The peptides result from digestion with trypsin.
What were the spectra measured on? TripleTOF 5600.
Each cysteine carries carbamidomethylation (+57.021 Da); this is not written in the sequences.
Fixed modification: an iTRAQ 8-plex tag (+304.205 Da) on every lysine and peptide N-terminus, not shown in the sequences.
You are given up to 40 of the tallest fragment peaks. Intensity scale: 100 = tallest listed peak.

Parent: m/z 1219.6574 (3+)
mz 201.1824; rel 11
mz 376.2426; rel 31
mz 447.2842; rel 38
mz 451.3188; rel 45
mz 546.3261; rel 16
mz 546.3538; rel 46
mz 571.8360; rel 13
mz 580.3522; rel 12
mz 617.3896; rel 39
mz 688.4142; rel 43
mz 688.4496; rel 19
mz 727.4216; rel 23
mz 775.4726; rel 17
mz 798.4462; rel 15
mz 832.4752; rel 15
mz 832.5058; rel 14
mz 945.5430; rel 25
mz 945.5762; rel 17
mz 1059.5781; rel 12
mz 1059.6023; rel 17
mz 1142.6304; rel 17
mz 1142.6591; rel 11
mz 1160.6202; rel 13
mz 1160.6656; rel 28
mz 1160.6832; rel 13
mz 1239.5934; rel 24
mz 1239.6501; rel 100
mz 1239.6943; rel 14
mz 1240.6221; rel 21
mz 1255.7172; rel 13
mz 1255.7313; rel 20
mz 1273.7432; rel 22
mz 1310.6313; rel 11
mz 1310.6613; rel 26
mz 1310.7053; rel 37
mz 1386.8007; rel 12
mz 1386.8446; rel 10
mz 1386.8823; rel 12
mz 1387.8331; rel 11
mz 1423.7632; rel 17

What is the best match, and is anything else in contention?
AAVAASGLNTLLEGDGQFTLLAPTNEAFEK
Reliability: 0.99

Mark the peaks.
451.3188 is y1, 580.3522 is y2, 727.4216 is y3, 1239.6501 is y8, 1310.7053 is y9, 1423.7632 is y10, 376.2426 is b1, 447.2842 is b2, 546.3538 is b3, 617.3896 is b4, 775.4726 is b6, 832.4752 is b7, 945.5762 is b8, 1059.6023 is b9, 1160.6656 is b10, 1273.7432 is b11, 1386.8446 is b12, 1240.6221 is y20-17^2, 1142.6591 is b10-18, 1255.7313 is b11-18

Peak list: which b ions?
b1, b2, b3, b4, b6, b7, b8, b9, b10, b11 and b12.

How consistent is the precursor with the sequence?
Since the calculated m/z is 1219.6592, the error works out to -1.5 ppm.

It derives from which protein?
Transforming growth factor-beta-induced protein ig-h3 (TGFBI, A0ABI7XWC1), residues 258 to 287.